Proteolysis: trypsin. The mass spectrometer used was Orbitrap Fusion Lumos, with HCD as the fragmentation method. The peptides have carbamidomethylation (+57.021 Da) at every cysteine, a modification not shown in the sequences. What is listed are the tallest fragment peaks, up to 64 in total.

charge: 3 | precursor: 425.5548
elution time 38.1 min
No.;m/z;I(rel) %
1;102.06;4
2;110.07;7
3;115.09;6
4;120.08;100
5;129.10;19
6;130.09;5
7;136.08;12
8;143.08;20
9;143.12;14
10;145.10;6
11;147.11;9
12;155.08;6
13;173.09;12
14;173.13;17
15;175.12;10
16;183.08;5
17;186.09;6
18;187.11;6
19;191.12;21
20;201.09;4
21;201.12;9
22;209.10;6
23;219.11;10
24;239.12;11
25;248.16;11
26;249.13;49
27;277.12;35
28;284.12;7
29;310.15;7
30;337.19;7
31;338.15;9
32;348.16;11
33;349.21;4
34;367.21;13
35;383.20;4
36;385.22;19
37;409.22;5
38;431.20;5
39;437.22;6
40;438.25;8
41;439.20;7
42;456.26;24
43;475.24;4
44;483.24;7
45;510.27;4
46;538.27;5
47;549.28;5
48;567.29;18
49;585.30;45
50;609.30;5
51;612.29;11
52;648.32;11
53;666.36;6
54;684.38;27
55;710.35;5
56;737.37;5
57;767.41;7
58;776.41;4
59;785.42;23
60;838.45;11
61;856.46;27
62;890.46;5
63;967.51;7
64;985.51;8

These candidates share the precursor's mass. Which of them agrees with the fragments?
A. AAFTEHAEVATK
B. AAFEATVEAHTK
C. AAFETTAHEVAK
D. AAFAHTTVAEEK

B.

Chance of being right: 99%
Fragment annotation: E immonium at 102.06; H immonium at 110.07; a2 at 115.09; F immonium at 120.08; y1-H2O at 129.10; y1-NH3 at 130.09; b2 at 143.08; int(AT-CO) at 145.10; y1 at 147.11; int(AT-H2O) at 155.08; int(AT) at 173.09; int(TV-CO) at 173.13; int(EA-H2O) at 183.08; int(AF-CO) at 191.12; int(EA) at 201.09; int(TV) at 201.12; int(AH) at 209.10; int(AF) at 219.11; int(HT) at 239.12; y2 at 248.16; int(FE-CO) at 249.13; int(FE) at 277.12; int(AHT) at 310.15; int(EAH) at 338.15; int(AFE) at 348.16; y3-H2O at 367.21; y3 at 385.22; int(VEAH) at 437.22; y4-H2O at 438.25; int(EAHT) at 439.20; y4 at 456.26; y5-H2O at 567.29; y5 at 585.30; y6-H2O at 666.36; y6 at 684.38; y7-H2O at 767.41; y7 at 785.42; y8-H2O at 838.45; y8 at 856.46; y9 at 985.51